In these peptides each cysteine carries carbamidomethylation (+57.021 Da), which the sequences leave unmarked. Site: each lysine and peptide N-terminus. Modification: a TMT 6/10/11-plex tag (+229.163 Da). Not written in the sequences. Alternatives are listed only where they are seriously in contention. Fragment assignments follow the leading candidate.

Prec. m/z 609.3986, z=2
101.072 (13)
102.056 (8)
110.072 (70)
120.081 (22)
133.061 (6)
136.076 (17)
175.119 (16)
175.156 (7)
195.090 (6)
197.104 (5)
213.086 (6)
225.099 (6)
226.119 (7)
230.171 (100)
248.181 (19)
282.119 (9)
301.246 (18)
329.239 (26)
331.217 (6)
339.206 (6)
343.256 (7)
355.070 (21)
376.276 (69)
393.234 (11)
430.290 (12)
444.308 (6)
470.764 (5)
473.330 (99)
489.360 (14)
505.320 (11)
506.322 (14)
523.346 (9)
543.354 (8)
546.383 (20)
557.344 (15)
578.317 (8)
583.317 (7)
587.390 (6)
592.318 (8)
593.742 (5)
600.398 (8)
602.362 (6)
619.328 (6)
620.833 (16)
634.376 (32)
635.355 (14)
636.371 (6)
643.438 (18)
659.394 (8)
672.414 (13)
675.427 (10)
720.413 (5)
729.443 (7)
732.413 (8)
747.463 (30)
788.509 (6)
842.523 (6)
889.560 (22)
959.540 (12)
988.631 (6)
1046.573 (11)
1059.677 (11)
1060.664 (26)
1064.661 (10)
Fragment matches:
102.056 Imm-E
230.171 whole tag
301.246 a1
329.239 b1
376.276 y1
430.290 b2
489.360 y2
546.383 y3
600.398 precursor-H2O^2+
672.414 b4
675.427 y4
729.443 b5
788.509 y5
842.523 b6
889.560 y6
Leading candidate: VTLEGLK - 99%
Modifications: only the fixed ones
Cleavages seen: 6 of 6
Source protein: Sperm antigen with calponin homology and coiled-coil domains 1 (Specc1, A0A0G2K5D7)
Organism: Rattus norvegicus
Likely also present: YIQIPDSHGIPK, charge 3, m/z 609.36; its peaks: y2 473.330, b2 506.322, b3 634.376, y4 643.438, b4 747.463, b6 959.540, b7 1046.573

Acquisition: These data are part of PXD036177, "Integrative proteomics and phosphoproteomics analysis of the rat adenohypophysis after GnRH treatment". Origin (species): Rattus norvegicus. Sample details: material: adenohypophysis; multiplexed conditions: negative control and GnRH (gonadorelin) treated. The peptides come from proteins digested with trypsin. Which instrument and fragmentation? Q Exactive HF and HCD.